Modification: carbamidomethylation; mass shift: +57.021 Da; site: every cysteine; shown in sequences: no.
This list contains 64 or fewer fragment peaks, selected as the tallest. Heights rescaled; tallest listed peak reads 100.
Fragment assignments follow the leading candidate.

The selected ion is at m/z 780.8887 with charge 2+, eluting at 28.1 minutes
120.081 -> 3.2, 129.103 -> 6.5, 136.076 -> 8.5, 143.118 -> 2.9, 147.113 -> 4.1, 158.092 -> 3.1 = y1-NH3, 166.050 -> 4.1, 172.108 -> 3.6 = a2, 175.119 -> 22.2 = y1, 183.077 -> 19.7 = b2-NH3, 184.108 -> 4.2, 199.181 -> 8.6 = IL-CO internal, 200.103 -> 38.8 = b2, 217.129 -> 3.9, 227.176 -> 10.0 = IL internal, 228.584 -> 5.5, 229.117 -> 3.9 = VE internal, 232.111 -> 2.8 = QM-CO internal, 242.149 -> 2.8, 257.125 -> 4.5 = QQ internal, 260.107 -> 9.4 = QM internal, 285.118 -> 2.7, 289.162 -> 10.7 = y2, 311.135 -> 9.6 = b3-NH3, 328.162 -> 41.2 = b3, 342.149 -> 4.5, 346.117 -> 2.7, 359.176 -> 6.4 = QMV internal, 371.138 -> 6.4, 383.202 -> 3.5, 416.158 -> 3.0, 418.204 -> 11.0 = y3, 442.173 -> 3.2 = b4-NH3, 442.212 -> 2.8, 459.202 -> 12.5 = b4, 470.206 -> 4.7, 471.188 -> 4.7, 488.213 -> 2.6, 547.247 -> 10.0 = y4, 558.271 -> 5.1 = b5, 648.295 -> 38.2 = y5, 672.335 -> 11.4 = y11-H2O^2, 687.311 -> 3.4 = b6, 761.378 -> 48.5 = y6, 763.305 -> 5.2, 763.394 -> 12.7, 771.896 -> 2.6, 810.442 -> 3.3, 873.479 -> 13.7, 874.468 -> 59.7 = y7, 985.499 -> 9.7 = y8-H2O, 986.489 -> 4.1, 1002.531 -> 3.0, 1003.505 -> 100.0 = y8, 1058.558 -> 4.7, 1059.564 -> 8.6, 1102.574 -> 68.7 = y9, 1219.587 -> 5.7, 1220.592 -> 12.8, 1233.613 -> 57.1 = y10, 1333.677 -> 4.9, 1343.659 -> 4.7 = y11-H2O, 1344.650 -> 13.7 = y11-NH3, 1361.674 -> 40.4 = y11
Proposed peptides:
1. AQQMVEILTEENR 99%
Modified residues: none
Precursor mass error: +1.0 ppm
Explained intensity: 81%
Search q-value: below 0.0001
Protein: Angiomotin-like protein 1 (AMOTL1, Q8IY63)
Location: 441-453
Protein's organism: Homo sapiens
Observed mass: 1559.763 Da
Residues the ladder does not order: A1-Q2

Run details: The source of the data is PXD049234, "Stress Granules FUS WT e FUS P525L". Sample source (organism): Homo sapiens. Sample conditions: material: stress granule immunoprecipitate; genotype: FUS P525L; treatment: anti-GFP pull-down (GFP-G3BP1); stress: sodium arsenite 0.5 mM. Protease: trypsin. MS instrument: Orbitrap Exploris 480 | fragmentation: HCD.